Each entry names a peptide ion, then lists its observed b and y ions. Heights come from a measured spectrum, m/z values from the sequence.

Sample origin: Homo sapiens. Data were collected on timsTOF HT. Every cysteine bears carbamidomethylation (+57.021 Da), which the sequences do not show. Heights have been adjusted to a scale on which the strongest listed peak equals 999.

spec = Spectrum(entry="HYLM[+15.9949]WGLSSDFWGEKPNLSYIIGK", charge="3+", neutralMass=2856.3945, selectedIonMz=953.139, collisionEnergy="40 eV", data=[(204.134, 280, "y2"), (301.130, 751, "b2"), (317.218, 318, "y3"), (414.214, 235, "b3"), (430.302, 401, "y4"), (502.792, 344, "y9++"), (561.249, 999, "b4"), (566.840, 821, "y10++"), (593.366, 516, "y5"), (603.766, 490, "b10++"), (631.361, 840, "y11++"), (659.872, 554, "y12++"), (677.300, 465, "b11++"), (680.398, 267, "y6"), (747.328, 528, "b5"), (752.912, 840, "y13++"), (793.482, 248, "y7"), (798.851, 395, "b13++"), (804.350, 197, "b6"), (826.446, 687, "y14++"), (863.372, 458, "b14++"), (917.434, 280, "b7"), (927.419, 344, "b15++"), (927.475, 369, "y16++"), (970.991, 503, "y17++"), (975.946, 363, "b16++"), (1004.466, 235, "b8"), (1004.578, 560, "y9"), (1027.533, 274, "y18++"), (1056.044, 681, "y19++"), (1091.498, 356, "b9"), (1132.672, 490, "y10"), (1133.025, 426, "b19++"), (1149.084, 255, "y20++"), (1206.525, 337, "b10"), (1214.557, 547, "b20++"), (1222.601, 305, "y21++"), (1271.099, 305, "b21++"), (1279.143, 395, "y22++"), (1318.737, 337, "y12"), (1327.641, 223, "b22++"), (1353.593, 280, "b11"), (1356.152, 554, "b23++"), (1360.675, 369, "y23++"), (1539.673, 185, "b12")])

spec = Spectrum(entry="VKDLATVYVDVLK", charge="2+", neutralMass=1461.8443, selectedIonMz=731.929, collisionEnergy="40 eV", data=[(228.171, 734, "b2"), (260.197, 692, "y2"), (343.198, 359, "b3"), (474.292, 393, "y4"), (573.361, 316, "y5"), (628.366, 999, "b6"), (727.435, 316, "b7"), (736.424, 324, "y6"), (835.492, 444, "y7"), (890.498, 290, "b8"), (936.540, 555, "y8"), (1007.577, 521, "y9"), (1104.594, 615, "b10"), (1120.661, 316, "y10"), (1235.688, 478, "y11")])

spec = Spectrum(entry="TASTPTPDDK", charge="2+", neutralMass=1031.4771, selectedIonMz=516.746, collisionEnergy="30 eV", data=[(262.140, 818, "y2"), (474.219, 783, "y4"), (575.267, 443, "y5"), (656.325, 999, "b7"), (672.320, 783, "y6"), (773.368, 556, "y7"), (860.400, 693, "y8")])

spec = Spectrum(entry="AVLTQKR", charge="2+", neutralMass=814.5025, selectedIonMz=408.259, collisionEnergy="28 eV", data=[(303.214, 109, "y2"), (385.245, 49, "b4"), (431.272, 114, "y3"), (532.320, 647, "y4"), (645.404, 999, "y5"), (744.473, 82, "y6")])

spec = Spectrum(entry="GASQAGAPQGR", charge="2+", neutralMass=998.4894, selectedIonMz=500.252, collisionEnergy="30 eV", data=[(216.098, 72, "b3"), (232.140, 41, "y2"), (344.156, 60, "b4"), (360.199, 30, "y3"), (415.194, 19, "b5"), (457.252, 472, "y4"), (472.215, 27, "b6"), (528.289, 194, "y5"), (543.252, 41, "b7"), (585.310, 999, "y6"), (640.305, 24, "b8"), (656.347, 784, "y7"), (768.363, 40, "b9"), (784.406, 140, "y8"), (825.385, 28, "b10"), (871.438, 49, "y9")])

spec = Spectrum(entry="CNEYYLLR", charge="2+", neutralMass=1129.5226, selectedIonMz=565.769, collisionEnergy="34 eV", data=[(275.081, 799, "b2"), (288.203, 492, "y2"), (401.287, 476, "y3"), (404.123, 254, "b3"), (564.350, 938, "y4"), (567.187, 323, "b4"), (727.414, 999, "y5"), (856.456, 353, "y6"), (970.499, 323, "y7")])

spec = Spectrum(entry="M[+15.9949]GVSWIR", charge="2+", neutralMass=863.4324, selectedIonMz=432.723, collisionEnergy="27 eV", data=[(288.203, 416, "y2"), (304.133, 465, "b3"), (474.282, 389, "y3"), (561.314, 833, "y4"), (660.383, 999, "y5"), (717.404, 916, "y6")])

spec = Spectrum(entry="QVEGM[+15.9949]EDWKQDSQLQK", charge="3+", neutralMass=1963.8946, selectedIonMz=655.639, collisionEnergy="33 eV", data=[(357.177, 572, "b3"), (388.255, 348, "y3"), (487.767, 666, "y8++"), (603.346, 521, "y5"), (702.841, 521, "y11++"), (718.373, 210, "y6"), (776.359, 644, "y12++"), (789.330, 999, "b13++"), (804.870, 680, "y13++"), (846.432, 449, "y7"), (869.391, 543, "y14++"), (974.527, 427, "y8"), (1160.606, 319, "y9")])

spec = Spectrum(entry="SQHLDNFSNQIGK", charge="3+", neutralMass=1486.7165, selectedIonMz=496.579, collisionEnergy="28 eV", data=[(204.134, 466, "y2"), (348.159, 921, "b6++"), (353.157, 902, "b3"), (397.214, 699, "y7++"), (421.693, 601, "b7++"), (445.277, 475, "y4"), (466.241, 669, "b4"), (559.320, 737, "y5"), (581.268, 824, "b5"), (636.820, 892, "y11++"), (646.352, 504, "y6"), (695.311, 999, "b6"), (793.420, 524, "y7"), (842.379, 349, "b7"), (907.463, 601, "y8"), (929.411, 369, "b8"), (1043.454, 291, "b9")])

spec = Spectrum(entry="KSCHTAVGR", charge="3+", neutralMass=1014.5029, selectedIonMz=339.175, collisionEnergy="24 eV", data=[(232.140, 380, "y2"), (320.680, 637, "y6++"), (331.209, 438, "y3"), (376.165, 730, "b3"), (402.246, 456, "y4"), (503.294, 795, "y5"), (513.224, 269, "b4"), (640.353, 999, "y6")])

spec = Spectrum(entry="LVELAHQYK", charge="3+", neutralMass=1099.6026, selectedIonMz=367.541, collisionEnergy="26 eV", data=[(288.150, 597, "y4++"), (310.176, 527, "y2"), (323.669, 624, "y5++"), (342.202, 562, "b3"), (380.211, 402, "y6++"), (438.235, 479, "y3"), (444.732, 652, "y7++"), (575.294, 999, "y4"), (646.331, 680, "y5"), (759.415, 597, "y6"), (888.457, 409, "y7")])

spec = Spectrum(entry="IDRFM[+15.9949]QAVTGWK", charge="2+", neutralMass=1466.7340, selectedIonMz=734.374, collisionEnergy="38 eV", data=[(385.219, 999, "b3"), (390.214, 611, "y3"), (491.261, 416, "y4"), (590.330, 402, "y5"), (807.382, 638, "b6"), (977.487, 416, "b8"), (1078.535, 874, "b9"), (1135.556, 472, "b10"), (1321.636, 375, "b11")])

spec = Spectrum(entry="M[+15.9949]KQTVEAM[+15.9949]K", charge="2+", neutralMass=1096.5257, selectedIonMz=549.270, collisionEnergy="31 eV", data=[(276.138, 901, "b2"), (294.148, 825, "y2"), (365.185, 391, "y3"), (404.196, 500, "b3"), (494.228, 576, "y4"), (593.296, 586, "y5"), (604.312, 999, "b5"), (694.344, 510, "y6"), (733.355, 456, "b6"), (804.392, 510, "b7"), (822.403, 543, "y7")])

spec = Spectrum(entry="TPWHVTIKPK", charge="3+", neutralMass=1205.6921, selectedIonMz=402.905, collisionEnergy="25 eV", data=[(244.166, 233, "y2"), (311.161, 160, "b5++"), (343.234, 308, "y6++"), (372.261, 330, "y3"), (411.763, 399, "y7++"), (485.345, 107, "y4"), (504.803, 288, "y8++"), (522.246, 79, "b4"), (553.329, 999, "y9++"), (586.392, 407, "y5"), (621.314, 178, "b5"), (685.461, 140, "y6"), (722.362, 178, "b6"), (822.520, 274, "y7"), (963.541, 63, "b8"), (1008.599, 75, "y8")])